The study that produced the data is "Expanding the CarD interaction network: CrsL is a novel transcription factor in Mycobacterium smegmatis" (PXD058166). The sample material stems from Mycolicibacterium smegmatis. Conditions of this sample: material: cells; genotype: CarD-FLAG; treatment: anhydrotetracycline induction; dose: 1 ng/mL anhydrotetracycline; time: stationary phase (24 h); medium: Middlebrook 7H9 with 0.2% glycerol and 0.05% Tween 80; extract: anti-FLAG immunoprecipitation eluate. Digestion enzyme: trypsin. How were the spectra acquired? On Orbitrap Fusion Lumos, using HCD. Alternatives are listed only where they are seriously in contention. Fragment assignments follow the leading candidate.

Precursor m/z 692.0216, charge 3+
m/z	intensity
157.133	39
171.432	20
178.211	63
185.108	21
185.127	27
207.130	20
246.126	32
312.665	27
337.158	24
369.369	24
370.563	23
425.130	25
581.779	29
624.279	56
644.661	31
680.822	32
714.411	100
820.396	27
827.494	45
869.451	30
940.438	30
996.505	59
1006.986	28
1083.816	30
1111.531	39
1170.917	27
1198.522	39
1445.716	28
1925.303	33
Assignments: 714.411 (y6); 624.279 (b12^2); 827.494 (y7); 680.822 (b13^2); 644.661 (y17^3); 869.451 (y15^2); 337.158 (b4)
Possible peptides:
- AAGHEAVC[+57.0215]VSHQLPVETLR - 60%
Observed mass: 2073.043 Da